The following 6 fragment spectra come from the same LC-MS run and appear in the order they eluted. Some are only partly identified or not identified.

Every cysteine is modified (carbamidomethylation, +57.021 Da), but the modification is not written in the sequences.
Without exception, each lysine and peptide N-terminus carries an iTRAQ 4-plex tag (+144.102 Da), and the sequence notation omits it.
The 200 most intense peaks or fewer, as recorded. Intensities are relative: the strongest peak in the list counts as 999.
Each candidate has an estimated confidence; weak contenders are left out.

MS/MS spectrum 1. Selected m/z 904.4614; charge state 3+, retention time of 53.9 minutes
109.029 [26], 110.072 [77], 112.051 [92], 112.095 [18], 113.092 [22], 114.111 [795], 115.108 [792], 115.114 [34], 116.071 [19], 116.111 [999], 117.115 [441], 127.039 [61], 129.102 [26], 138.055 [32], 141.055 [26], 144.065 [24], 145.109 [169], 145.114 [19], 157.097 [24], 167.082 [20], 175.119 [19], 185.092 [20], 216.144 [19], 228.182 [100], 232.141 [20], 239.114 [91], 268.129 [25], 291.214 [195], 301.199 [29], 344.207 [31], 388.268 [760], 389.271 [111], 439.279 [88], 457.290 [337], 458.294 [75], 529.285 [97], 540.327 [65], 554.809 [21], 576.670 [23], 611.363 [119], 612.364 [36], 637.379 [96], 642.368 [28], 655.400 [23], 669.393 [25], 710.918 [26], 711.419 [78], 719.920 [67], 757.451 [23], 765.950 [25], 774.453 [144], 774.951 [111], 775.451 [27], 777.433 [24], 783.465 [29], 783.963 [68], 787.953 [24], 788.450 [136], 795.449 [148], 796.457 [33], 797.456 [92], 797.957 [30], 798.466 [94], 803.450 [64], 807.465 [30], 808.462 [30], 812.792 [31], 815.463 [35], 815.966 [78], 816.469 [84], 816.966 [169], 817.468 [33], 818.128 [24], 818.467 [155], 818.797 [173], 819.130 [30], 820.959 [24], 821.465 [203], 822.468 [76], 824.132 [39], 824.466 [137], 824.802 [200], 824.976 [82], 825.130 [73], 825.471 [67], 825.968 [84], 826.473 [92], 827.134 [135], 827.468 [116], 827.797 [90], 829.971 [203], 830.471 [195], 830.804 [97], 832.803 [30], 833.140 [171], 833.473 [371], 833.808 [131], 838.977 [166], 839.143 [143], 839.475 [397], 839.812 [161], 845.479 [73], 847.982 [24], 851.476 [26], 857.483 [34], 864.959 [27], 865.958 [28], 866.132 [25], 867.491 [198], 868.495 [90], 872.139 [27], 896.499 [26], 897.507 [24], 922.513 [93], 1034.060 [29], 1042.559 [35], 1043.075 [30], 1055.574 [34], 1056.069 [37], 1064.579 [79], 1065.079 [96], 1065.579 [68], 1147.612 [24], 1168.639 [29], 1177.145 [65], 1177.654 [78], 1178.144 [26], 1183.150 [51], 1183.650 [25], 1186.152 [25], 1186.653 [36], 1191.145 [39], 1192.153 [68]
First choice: AQGQIRS[Phospho]PTKTHTPSPTS[Phospho]PK
Confidence: 80%
Other possibilities: AQGQIRSPT[Phospho]KTHTPSPTS[Phospho]PK, probability 5%
Taxon: Mus musculus; Precursor neutral mass: 2710.362 Da
Assigned peaks (best match): imm. H at 110.072, reporter ion at 114.111, reporter ion at 115.108, reporter ion at 115.114, reporter ion at 116.111, reporter ion at 117.115, intact tag at 145.109, b1 at 216.144, y1 at 291.214, b2 at 344.207, y2 at 388.268, y2 isotope at 389.271, y3-98 at 457.290, y3-98 isotope at 458.294, b4 at 529.285, b5 at 642.368, b10-98^2+ at 669.393, b11-98^2+ at 719.920, b12-98^2+ at 788.450, b6 at 798.466, b13-98^2+ at 838.977, y7-98 at 839.475, y13-18^2+ at 864.959, b7-98 at 867.491, b7-98 isotope at 868.495

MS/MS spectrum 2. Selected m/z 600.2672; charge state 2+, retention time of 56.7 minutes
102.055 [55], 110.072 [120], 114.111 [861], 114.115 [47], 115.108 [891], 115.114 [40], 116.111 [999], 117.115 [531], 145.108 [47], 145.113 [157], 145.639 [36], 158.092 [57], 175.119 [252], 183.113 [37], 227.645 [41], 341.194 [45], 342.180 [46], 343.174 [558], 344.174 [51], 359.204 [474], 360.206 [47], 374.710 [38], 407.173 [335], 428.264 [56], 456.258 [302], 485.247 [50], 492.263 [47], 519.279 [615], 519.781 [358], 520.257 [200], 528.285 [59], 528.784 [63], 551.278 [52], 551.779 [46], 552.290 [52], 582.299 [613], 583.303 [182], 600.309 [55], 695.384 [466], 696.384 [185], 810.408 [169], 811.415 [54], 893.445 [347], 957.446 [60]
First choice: M[Oxidation]DLPGS[Phospho]PSR
Confidence: 98%
PTMs: oxidation on M1 and phosphorylation on S6; Calculated monoisotopic mass: 1198.5175 Da; Intensity explained: 78%; Taxon: Mus musculus; Precursor neutral mass: 1198.520 Da
Assigned peaks: reporter ion at 114.111, reporter ion at 114.115, reporter ion at 115.108, reporter ion at 115.114, reporter ion at 116.111, reporter ion at 117.115, intact tag at 145.108, y1-17 at 158.092, y1 at 175.119, y3-18 at 341.194, y3-17 at 342.180, b2-64 at 343.174, b2-64 isotope at 344.174, y3 at 359.204, y3 isotope at 360.206, b2 at 407.173, b3-64 at 456.258, y5-98 at 485.247, a3 at 492.263, b3 at 520.257, precursor-98^2+ at 551.278, precursor-98^2+ isotope at 551.779, y6-98 at 582.299, y6-98 isotope at 583.303, y7-98 at 695.384, y7-98 isotope at 696.384, y8-98 at 810.408, y8-98 isotope at 811.415

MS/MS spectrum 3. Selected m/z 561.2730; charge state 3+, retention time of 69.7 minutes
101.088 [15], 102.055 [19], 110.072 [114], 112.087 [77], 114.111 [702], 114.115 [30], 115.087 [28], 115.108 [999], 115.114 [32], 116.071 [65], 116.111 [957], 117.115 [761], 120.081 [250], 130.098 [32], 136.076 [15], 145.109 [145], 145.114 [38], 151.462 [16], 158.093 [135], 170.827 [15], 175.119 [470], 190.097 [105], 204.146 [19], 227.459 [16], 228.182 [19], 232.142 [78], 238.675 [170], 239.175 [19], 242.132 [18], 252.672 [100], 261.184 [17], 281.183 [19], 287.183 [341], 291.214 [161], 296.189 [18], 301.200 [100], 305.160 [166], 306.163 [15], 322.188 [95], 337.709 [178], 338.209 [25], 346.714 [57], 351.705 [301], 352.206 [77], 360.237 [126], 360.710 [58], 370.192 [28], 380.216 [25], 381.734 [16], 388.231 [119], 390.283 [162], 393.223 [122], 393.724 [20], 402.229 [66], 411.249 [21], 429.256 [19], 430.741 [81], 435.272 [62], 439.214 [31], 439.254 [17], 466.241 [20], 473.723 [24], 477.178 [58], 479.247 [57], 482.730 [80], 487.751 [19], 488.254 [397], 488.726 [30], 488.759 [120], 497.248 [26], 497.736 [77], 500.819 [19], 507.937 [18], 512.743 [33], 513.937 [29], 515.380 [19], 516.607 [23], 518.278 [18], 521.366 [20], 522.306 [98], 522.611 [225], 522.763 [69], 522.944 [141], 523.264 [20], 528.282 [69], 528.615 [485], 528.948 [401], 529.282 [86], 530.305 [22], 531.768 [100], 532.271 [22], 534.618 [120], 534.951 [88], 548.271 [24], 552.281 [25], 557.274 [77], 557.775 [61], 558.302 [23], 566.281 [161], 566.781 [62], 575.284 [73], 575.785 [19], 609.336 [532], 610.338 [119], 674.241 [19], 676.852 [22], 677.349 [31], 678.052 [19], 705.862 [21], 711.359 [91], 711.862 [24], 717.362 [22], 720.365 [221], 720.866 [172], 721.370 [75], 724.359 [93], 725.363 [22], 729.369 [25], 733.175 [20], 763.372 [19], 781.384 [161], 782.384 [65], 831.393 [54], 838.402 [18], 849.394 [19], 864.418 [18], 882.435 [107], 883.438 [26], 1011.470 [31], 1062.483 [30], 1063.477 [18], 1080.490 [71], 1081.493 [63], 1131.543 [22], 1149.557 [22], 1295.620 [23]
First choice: SKS[Phospho]ETGDSSIFR
Confidence: 99%
PTMs: phosphorylation on S3; Calculated monoisotopic mass: 1680.7964 Da; Intensity explained: 66%; Taxon: Mus musculus; Precursor neutral mass: 1680.797 Da
Assigned peaks: imm. E at 102.055, imm. R-17 at 112.087, reporter ion at 114.111, reporter ion at 114.115, reporter ion at 115.108, reporter ion at 115.114, reporter ion at 116.111, reporter ion at 117.115, imm. F at 120.081, intact tag at 145.109, y1-17 at 158.093, y1 at 175.119, a1 at 204.146, b1 at 232.142, b2^2+ at 252.672, b3-98^2+ at 287.183, y2-17 at 305.160, y2-17 isotope at 306.163, y2 at 322.188, b4-98^2+ at 351.705, b4-98^2+ isotope at 352.206, b5-98^2+ at 402.229, b6-98^2+ at 430.741, y3 at 435.272, b7-98^2+ at 488.254, b7-98^2+ isotope at 488.759, y4 at 522.306, precursor-98^3+ at 528.615, precursor-98^3+ isotope at 528.948, precursor-98^3+ 2nd isotope at 529.282, b8-98^2+ at 531.768, b8-98^2+ isotope at 532.271, b9-98^2+ at 575.284, b9-98^2+ isotope at 575.785, y5 at 609.336, y5 isotope at 610.338, y11-98^2+ at 676.852, y11-98^2+ isotope at 677.349, y6 at 724.359, y6 isotope at 725.363, y7-18 at 763.372, y7 at 781.384, y7 isotope at 782.384, y8-18 at 864.418, y8 at 882.435, y8 isotope at 883.438, y9 at 1011.470, y10-98 at 1080.490, y10-98 isotope at 1081.493, b9-98 at 1149.557

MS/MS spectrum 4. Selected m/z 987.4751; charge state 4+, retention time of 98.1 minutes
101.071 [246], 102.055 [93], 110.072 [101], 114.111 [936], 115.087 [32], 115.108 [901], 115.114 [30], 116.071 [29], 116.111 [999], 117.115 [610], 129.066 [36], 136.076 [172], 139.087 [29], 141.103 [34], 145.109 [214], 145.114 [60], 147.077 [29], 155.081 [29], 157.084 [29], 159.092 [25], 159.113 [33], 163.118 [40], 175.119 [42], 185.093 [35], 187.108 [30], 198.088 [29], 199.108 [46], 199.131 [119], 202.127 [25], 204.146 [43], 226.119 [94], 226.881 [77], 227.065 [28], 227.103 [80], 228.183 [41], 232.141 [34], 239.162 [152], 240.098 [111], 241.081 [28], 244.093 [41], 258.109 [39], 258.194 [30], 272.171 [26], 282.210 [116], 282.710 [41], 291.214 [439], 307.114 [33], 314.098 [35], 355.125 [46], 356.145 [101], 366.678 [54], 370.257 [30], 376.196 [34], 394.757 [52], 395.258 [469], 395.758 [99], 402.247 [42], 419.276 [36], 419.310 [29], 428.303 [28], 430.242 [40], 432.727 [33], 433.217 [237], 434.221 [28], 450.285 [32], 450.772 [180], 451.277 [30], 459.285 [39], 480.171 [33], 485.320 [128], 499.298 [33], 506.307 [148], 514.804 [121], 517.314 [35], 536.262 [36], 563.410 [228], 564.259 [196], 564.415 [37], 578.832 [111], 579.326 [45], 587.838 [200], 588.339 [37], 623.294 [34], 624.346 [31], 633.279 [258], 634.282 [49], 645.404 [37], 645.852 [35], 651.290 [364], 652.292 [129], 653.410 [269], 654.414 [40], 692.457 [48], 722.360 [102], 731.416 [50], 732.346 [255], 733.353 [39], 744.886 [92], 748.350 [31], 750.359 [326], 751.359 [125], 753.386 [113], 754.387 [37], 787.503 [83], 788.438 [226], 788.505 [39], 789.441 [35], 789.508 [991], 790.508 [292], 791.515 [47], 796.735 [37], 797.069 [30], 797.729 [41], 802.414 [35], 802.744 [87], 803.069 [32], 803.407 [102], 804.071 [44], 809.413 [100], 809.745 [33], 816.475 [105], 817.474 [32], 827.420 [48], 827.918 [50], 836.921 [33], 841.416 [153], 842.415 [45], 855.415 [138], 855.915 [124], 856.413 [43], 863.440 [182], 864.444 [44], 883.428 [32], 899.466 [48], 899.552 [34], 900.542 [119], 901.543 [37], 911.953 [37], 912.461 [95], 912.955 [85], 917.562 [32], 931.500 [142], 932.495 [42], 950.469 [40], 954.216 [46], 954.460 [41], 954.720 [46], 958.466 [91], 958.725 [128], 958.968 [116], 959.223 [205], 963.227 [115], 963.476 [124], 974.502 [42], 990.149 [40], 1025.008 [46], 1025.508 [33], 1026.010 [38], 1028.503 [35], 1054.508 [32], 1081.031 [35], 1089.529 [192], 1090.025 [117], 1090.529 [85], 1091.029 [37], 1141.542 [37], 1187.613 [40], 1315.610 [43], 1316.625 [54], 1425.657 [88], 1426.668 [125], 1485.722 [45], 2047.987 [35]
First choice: SGSGMSVISSSSVDQRLPEEPS[Phospho]SEDEQQPEKK
Confidence: 80%
Other possibilities: SGSGMSVISSSSVDQRLPEEPSS[Phospho]EDEQQPEKK, probability 20%
Taxon: Mus musculus; Precursor neutral mass: 3945.871 Da
Assigned peaks (best match): imm. Q at 101.071, imm. E at 102.055, reporter ion at 114.111, reporter ion at 115.108, reporter ion at 115.114, reporter ion at 116.111, reporter ion at 117.115, intact tag at 145.109, SV-28 internal at 159.113, SV internal at 187.108, PE-28 internal at 199.108, a1 at 204.146, QP internal at 226.119, PE internal at 227.103, b1 at 232.141, EQ-18 internal at 240.098, DQ internal at 244.093, EQ internal at 258.109, y2^2+ at 282.210, y2^2+ isotope at 282.710, y1 at 291.214, PEE internal at 356.145, b3 at 376.196, y4^2+ at 395.258, y4^2+ isotope at 395.758, EK internal at 402.247, b4 at 433.217, b4 isotope at 434.221, y5-18^2+ at 450.285, y5-17^2+ at 450.772, y5-17^2+ isotope at 451.277, y5^2+ at 459.285, PEK internal at 499.298, y6-17^2+ at 514.804, a5 at 536.262, y2 at 563.410, b5 at 564.259, y2 isotope at 564.415, y7-18^2+ at 578.832, y7-17^2+ at 579.326, y7^2+ at 587.838, y7^2+ isotope at 588.339, a6 at 623.294, b6-18 at 633.279, b6-18 isotope at 634.282, b6 at 651.290, b6 isotope at 652.292, y3 at 692.457, a7 at 722.360, b7-18 at 732.346, b7-18 isotope at 733.353, y10-17^2+ at 744.886, b7 at 750.359, b7 isotope at 751.359, y10^2+ at 753.386, y4 at 789.508, y4 isotope at 790.508, y4 2nd isotope at 791.515, y18^3+ at 841.416, b16^2+ at 855.415, b16^2+ isotope at 855.915, b16^2+ 2nd isotope at 856.413, b8 at 863.440, b8 isotope at 864.444, y5-18 at 899.552, y5-17 at 900.542, y5-17 isotope at 901.543, b17^2+ at 911.953, y5 at 917.562, b9 at 950.469, b19^2+ at 1025.008, b19^2+ isotope at 1025.508, b19^2+ 2nd isotope at 1026.010, b20^2+ at 1089.529, b20^2+ isotope at 1090.025, b20^2+ 2nd isotope at 1090.529, b20^2+ 3rd isotope at 1091.029, b14 at 1425.657, b14 isotope at 1426.668

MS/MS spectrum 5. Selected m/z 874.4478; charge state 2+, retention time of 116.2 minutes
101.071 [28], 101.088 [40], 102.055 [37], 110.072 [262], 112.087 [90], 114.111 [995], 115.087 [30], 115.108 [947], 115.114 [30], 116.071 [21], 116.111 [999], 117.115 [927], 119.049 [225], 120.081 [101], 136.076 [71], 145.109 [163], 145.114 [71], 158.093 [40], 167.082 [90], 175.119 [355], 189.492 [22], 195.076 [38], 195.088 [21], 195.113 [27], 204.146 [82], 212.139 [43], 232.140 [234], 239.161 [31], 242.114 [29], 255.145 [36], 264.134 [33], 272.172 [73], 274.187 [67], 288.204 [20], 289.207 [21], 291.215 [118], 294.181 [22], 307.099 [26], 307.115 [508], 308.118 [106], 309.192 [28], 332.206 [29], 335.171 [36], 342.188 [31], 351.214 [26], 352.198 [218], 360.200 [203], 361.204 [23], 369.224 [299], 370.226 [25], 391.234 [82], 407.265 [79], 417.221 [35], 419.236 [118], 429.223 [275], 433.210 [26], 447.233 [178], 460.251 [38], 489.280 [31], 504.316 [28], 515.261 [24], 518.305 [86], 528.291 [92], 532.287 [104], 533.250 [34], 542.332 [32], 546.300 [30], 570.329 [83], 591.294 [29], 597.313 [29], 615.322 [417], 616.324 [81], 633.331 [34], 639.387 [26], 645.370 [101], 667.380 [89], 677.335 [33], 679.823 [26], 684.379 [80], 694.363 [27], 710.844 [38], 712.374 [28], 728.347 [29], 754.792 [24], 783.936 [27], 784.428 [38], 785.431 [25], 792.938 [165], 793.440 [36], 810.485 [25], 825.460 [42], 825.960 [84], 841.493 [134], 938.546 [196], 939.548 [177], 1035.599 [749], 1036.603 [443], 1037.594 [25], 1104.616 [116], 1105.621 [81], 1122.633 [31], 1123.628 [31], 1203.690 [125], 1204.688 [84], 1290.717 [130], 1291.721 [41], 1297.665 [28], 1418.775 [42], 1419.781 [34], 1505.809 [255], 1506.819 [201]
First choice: SQSVS[Phospho]PPPVLYPPR
Confidence: 99%
PTMs: phosphorylation on S5; Calculated monoisotopic mass: 1746.8828 Da; Intensity explained: 74%; Taxon: Mus musculus; Precursor neutral mass: 1746.881 Da
Assigned peaks: imm. Q at 101.071, imm. R-17 at 112.087, reporter ion at 114.111, reporter ion at 115.108, reporter ion at 115.114, reporter ion at 116.111, reporter ion at 117.115, imm. Y at 136.076, intact tag at 145.109, y1-17 at 158.093, y1 at 175.119, PP internal at 195.113, a1 at 204.146, b1 at 232.140, y2-17 at 255.145, y2 at 272.172, PPV internal at 294.181, a2 at 332.206, b2-18 at 342.188, y3-18 at 351.214, y3-17 at 352.198, b2 at 360.200, b2 isotope at 361.204, y3 at 369.224, y3 isotope at 370.226, PPPV internal at 391.234, PPVL internal at 407.265, a3 at 419.236, b3-18 at 429.223, b3 at 447.233, PPPVL internal at 504.316, y4-17 at 515.261, y9^2+ at 518.305, b4-18 at 528.291, y4 at 532.287, b4 at 546.300, PPVLY internal at 570.329, b5-98 at 615.322, b5-98 isotope at 616.324, y5 at 645.370, PPPVLY internal at 667.380, b6-98 at 712.374, precursor-98^2+ at 825.460, y7 at 841.493, y8 at 938.546, y8 isotope at 939.548, y9 at 1035.599, y9 isotope at 1036.603, y10-98 at 1104.616, y10-98 isotope at 1105.621, y11-98 at 1203.690, y11-98 isotope at 1204.688, y12-98 at 1290.717, y12-98 isotope at 1291.721, y13-98 at 1418.775, y13-98 isotope at 1419.781

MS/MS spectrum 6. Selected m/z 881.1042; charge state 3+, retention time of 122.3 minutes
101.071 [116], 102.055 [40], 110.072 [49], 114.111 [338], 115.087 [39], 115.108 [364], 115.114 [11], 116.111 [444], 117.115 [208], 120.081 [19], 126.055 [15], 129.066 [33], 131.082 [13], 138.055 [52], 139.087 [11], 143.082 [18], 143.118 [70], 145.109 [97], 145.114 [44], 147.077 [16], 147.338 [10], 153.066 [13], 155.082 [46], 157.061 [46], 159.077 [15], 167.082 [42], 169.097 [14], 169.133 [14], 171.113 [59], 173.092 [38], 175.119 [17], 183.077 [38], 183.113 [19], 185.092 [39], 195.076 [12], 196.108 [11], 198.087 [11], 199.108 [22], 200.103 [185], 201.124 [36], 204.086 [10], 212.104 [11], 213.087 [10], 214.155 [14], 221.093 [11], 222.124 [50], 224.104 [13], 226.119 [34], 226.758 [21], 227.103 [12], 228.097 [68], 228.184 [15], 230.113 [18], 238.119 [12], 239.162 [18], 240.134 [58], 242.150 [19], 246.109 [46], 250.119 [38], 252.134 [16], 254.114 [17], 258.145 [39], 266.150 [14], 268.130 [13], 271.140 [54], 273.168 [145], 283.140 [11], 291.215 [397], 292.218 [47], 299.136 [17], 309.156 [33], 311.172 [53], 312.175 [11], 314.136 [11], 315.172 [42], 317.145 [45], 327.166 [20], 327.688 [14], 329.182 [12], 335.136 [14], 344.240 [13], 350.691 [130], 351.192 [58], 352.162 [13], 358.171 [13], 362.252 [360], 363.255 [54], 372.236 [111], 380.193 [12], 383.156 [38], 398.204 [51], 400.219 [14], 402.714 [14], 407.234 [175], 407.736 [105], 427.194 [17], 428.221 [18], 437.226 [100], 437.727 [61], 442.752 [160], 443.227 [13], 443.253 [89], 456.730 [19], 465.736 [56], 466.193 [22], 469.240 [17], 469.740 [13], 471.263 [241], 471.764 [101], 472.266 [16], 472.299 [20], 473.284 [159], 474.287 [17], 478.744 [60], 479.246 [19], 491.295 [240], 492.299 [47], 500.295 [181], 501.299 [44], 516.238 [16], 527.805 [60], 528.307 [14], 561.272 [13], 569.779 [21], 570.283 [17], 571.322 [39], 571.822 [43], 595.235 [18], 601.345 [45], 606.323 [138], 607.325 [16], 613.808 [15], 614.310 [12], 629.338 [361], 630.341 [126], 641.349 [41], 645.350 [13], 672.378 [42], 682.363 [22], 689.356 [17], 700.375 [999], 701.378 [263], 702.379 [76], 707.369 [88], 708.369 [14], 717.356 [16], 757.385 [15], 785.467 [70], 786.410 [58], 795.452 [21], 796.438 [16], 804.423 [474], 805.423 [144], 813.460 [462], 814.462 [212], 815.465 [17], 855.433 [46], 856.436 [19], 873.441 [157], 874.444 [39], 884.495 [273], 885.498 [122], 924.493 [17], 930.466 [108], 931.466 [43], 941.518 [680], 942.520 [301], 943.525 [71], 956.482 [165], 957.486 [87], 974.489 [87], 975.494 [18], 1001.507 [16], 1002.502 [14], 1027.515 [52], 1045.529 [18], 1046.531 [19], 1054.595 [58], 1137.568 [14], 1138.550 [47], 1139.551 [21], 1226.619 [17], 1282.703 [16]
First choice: QVQEAIAGISSAAQATS[Phospho]PTDEAK
Confidence: 98%
PTMs: phosphorylation on S17; Calculated monoisotopic mass: 2640.2887 Da; Intensity explained: 74%; Taxon: Mus musculus; Precursor neutral mass: 2640.291 Da
Assigned peaks: imm. Q at 101.071, imm. E at 102.055, reporter ion at 114.111, AA-28 internal at 115.087, reporter ion at 115.108, reporter ion at 115.114, reporter ion at 116.111, reporter ion at 117.115, AG internal at 129.066, SA-28 internal at 131.082, AA internal at 143.082, GI-28 internal at 143.118, intact tag at 145.109, AT-18 internal at 155.082, SA internal at 159.077, GI internal at 171.113, AT internal at 173.092, IS-18 internal at 183.113, PT internal at 199.108, AQ internal at 200.103, IS internal at 201.124, SAA-18 internal at 212.104, SSA-18 internal at 228.097, SAA internal at 230.113, GIS-18 internal at 240.134, IAG internal at 242.150, SSA internal at 246.109, GIS internal at 258.145, AAQ internal at 271.140, b1 at 273.168, y1 at 291.215, y1 isotope at 292.218, PTD internal at 314.136, SSAA internal at 317.145, AGIS internal at 329.182, a2 at 344.240, SAAQ internal at 358.171, y2 at 362.252, y2 isotope at 363.255, b2 at 372.236, y6^2+ at 402.714, y7-98^2+ at 437.226, y7-98^2+ isotope at 437.727, a3 at 472.299, y3-18 at 473.284, y3-18 isotope at 474.287, y3 at 491.295, y3 isotope at 492.299, b3 at 500.295, b3 isotope at 501.299, a4 at 601.345, y4 at 606.323, y4 isotope at 607.325, b4 at 629.338, b4 isotope at 630.341, a5 at 672.378, b5-18 at 682.363, y5-18 at 689.356, b5 at 700.375, b5 isotope at 701.378, b5 2nd isotope at 702.379, y5 at 707.369, y5 isotope at 708.369, a6 at 785.467, y6-18 at 786.410, b6-18 at 795.452, b6-17 at 796.438, y6 at 804.423, y6 isotope at 805.423, b6 at 813.460, b6 isotope at 814.462, b6 2nd isotope at 815.465, y7-98 at 873.441, y7-98 isotope at 874.444, b7 at 884.495, b7 isotope at 885.498, b8-17 at 924.493, b8 at 941.518, b8 isotope at 942.520, b8 2nd isotope at 943.525, y8-98 at 974.489, y8-98 isotope at 975.494, y9-98 at 1045.529, y9-98 isotope at 1046.531, b9 at 1054.595

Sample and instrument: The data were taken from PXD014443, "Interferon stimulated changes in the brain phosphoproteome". Species sampled: Mus musculus. The study asks how type I interferon (IFN-α) changes protein phosphorylation in the brain. Primary mouse microglia and astrocytes were treated with IFN-α for 0, 5, 15 and 30 min, and cerebella of transgenic GIFN39 mice with brain-targeted IFN-α production were compared with wild-type mice. Conditions were multiplexed with isobaric labels, and peptides were split into phospho-enriched and non-phosphorylated populations with HILIC fractionation. enzyme=trypsin. Instrument of acquisition: Q Exactive.